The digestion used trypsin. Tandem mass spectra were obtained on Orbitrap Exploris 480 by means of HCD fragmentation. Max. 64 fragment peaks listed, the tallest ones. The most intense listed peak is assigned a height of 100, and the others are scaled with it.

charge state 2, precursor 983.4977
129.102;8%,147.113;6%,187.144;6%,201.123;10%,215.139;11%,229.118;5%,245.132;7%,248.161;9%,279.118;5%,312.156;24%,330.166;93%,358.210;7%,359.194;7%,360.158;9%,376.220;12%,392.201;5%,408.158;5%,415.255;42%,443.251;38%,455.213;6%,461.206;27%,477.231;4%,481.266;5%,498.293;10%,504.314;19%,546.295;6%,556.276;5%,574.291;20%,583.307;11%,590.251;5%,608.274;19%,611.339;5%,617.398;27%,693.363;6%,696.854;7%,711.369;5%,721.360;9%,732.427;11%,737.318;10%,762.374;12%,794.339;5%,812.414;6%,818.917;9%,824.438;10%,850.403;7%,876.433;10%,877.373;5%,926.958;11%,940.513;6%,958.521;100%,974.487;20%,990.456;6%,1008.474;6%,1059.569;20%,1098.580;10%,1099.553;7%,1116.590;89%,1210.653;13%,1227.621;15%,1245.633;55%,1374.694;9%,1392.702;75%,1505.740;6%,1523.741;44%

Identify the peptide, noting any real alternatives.
ITDIMFEGTPEDLKQTK (0.99)

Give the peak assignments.
129.102 is y1-H2O | 147.113 is y1 | 187.144 is a2 | 201.123 is internal-DI-CO | 215.139 is b2 | 229.118 is internal-DI | 245.132 is internal-IM | 248.161 is y2 | 279.118 is internal-MF | 312.156 is b3-H2O | 330.166 is b3 | 358.210 is y3-H2O | 359.194 is y3-NH3 | 360.158 is internal-DIM | 376.220 is y3 | 392.201 is internal-IMF | 408.158 is internal-MFE | 415.255 is a4 | 443.251 is b4 | 455.213 is internal-PEDL | 461.206 is internal-TDIM | 504.314 is y4 | 546.295 is a5 | 556.276 is b5-H2O | 574.291 is b5 | 583.307 is internal-PEDLK | 617.398 is y5 | 693.363 is a6 | 696.854 is y12^2+ | 711.369 is internal-PEDLKQ | 721.360 is b6 | 732.427 is y6 | 762.374 is y13^2+ | 818.917 is y14^2+ | 850.403 is b7 | 876.433 is y15^2+ | 926.958 is y16^2+ | 940.513 is y8-H2O | 958.521 is y8 | 974.487 is precursor-H2O^2+ | 990.456 is b9-H2O | 1008.474 is b9 | 1059.569 is y9 | 1098.580 is y10-H2O | 1116.590 is y10 | 1227.621 is y11-H2O | 1245.633 is y11 | 1374.694 is y12-H2O | 1392.702 is y12 | 1505.740 is y13-H2O | 1523.741 is y13

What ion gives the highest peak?
It is y8 at m/z 958.521: the last 8 residues (PEDLKQTK), charge 1+.

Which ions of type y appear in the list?
y1, y2, y3, y4, y5, y6, y8, y9, y10, y11, y12, y13, y14, y15 and y16.